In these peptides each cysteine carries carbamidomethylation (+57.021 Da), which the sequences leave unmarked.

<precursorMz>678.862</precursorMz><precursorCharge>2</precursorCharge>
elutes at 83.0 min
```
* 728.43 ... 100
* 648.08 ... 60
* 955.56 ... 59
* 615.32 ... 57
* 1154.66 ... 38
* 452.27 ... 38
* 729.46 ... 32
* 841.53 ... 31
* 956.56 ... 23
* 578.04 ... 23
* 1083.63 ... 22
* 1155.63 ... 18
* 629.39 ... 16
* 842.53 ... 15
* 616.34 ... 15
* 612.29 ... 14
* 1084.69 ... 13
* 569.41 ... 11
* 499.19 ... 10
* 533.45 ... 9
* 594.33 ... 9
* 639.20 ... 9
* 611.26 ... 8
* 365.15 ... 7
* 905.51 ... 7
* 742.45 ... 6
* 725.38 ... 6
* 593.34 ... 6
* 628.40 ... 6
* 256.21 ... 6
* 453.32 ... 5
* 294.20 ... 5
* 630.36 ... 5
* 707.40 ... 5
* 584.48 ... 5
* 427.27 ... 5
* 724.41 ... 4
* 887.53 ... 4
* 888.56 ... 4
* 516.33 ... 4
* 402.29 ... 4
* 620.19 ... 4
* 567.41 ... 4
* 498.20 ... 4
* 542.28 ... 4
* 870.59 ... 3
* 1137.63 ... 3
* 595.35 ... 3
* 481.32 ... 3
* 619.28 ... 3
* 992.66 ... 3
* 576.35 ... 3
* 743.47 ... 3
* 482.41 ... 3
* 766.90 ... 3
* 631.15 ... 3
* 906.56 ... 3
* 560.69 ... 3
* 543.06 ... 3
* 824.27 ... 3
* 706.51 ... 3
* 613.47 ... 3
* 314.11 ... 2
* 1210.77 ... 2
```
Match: TTAQNILYSAFK, probability 99%
Mods: none | Intensity explained: 79% | Backbone bonds with an ion: 11 of 11 | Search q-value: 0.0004 | Order not shown by the fragments: none
Matched peaks: y2+ = 294.20 | y4+ = 452.27 | y5+ = 615.32 | y6+ = 728.43 | y7+ = 841.53 | y8+ = 955.56 | y9+ = 1083.63 | y10+ = 1154.66 | y10++ = 578.04 | y11++ = 628.40 | b4+ = 402.29 | b5+ = 516.33 | b6+ = 629.39 | b7+ = 742.45 | b8+ = 905.51 | b9+ = 992.66 | b11+ = 1210.77 | y9-H2O++ = 533.45 | y10-NH3+ = 1137.63 | b3-H2O+ = 256.21 | b5-H2O+ = 498.20 | b5-NH3+ = 499.19 | b6-H2O+ = 611.26 | b6-NH3+ = 612.29 | b7-H2O+ = 724.41 | b7-NH3+ = 725.38 | b8-H2O+ = 887.53 | y4+ isotope = 453.32 | b6-NH3+ isotope = 613.47 | y5+ isotope = 616.34 | b6+ isotope = 630.36 | y6+ isotope = 729.46 | b7+ isotope = 743.47 | y7+ isotope = 842.53 | b8+ isotope = 906.56 | y8+ isotope = 956.56 | y9+ isotope = 1084.69 | y10+ isotope = 1155.63

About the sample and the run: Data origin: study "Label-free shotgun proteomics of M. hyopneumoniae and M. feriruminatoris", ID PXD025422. The study covers Mesomycoplasma hyopneumoniae 232 and Mycoplasma feriruminatoris. Sample conditions: strain: 232; material: cells; medium: Hayflick medium without glucose with 0.5% sodium pyruvate; time: 48 h growth. Peptides were produced with trypsin as the protease. Instrument: LTQ Orbitrap Velos; fragmentation: CID. MS2 resolution: low (0.5 m/z tolerance).